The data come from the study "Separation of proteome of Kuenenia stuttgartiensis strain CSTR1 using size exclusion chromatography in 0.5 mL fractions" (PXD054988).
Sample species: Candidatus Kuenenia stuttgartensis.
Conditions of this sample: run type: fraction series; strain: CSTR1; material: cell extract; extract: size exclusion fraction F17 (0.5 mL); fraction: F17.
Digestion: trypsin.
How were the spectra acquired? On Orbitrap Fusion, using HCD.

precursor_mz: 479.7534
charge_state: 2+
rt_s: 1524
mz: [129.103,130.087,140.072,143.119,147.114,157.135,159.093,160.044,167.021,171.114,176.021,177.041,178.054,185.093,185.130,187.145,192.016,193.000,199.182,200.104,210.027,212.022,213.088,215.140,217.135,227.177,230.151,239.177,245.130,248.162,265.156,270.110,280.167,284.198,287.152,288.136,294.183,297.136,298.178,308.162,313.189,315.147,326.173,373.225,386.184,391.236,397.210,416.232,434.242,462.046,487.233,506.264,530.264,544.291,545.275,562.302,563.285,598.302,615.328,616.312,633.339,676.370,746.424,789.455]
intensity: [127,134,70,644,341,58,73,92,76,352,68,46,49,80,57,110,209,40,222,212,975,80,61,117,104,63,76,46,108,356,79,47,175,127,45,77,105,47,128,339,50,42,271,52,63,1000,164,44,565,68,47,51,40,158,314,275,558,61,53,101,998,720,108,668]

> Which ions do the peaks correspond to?
147.114: y1; 248.162: y2; 434.242: y3; 562.302: y4; 633.339: y5; 746.424: y6; 213.088: b2; 326.173: b3; 397.210: b4; 129.103: y1-H2O; 130.087: y1-NH3; 230.151: y2-H2O; 416.232: y3-H2O; 544.291: y4-H2O; 545.275: y4-NH3; 615.328: y5-H2O; 616.312: y5-NH3; 308.162: b3-H2O; 185.093: a2; 298.178: a3; 313.189: internal IAQ; 386.184: internal AQW; 487.233: internal AQWT; 159.093: Imm-W

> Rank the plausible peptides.
[Gln->pyro-Glu]-QTIAQWTK [almost certain, 99%]

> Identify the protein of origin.
LL-diaminopimelate aminotransferase (dapC, Q1Q3U7, Kuenenia stuttgartiensis), residues 77 to 84.

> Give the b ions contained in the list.
b2, b3 and b4.

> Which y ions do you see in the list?
y1, y2, y3, y4, y5 and y6.